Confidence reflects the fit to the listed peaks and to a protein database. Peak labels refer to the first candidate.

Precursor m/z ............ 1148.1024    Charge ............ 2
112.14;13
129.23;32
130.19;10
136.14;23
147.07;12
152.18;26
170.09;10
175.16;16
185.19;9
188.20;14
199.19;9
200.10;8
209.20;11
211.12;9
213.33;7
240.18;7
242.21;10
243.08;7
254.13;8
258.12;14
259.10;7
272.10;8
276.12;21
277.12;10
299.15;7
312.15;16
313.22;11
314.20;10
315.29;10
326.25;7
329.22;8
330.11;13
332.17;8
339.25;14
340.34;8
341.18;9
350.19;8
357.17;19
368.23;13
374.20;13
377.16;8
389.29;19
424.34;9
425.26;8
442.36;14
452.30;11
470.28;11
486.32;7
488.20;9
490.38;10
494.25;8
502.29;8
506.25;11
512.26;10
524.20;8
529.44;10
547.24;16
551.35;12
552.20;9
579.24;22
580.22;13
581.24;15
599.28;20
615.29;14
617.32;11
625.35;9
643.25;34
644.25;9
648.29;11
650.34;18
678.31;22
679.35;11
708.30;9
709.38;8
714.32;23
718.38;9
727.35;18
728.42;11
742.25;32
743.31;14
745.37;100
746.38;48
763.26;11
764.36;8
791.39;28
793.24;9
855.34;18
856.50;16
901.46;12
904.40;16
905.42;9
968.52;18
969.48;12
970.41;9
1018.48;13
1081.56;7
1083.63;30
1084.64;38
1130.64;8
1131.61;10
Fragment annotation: 147.07 is y1; 389.29 is y3; 490.38 is y4; 547.24 is y5; 648.29 is y6; 745.37 is y7; 901.46 is y9; 377.16 is b3; 506.25 is b4; 643.25 is b5; 742.25 is b6; 855.34 is b7; 968.52 is b8; 1081.56 is b9; 727.35 is y7-H2O; 488.20 is b4-H2O; 615.29 is a5; 714.32 is a6; 258.12 is y2-H2O or b2-H2O; 276.12 is y2 or b2; 644.25 is b5 iso1; 743.31 is b6 iso1; 746.38 is y7 iso1; 969.48 is b8 iso1
Likeliest peptide: M[+15.9949]QTEHVILLNAQGVPTGTLEK
Reliability: high
Formula: C99H167N27O33S
Theoretical neutral mass: 2294.1940 Da
Error: -1.6 ppm
Matched intensity: 34%
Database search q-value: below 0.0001
Organism: Escherichia coli
Order taken from the database: M1-T3, N10-Q12, G13-V14, L19-E20

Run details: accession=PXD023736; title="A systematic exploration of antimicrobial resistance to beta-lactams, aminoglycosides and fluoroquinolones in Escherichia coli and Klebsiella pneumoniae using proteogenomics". Taxon: Escherichia coli. The sample: material: cell pellet; medium: Mueller-Hinton II broth; time: overnight culture. Proteins were cut into peptides with trypsin. Recorded with HCD fragmentation (instrument: Orbitrap Fusion Lumos). Fragment masses are of low resolution, good to about 0.5 m/z.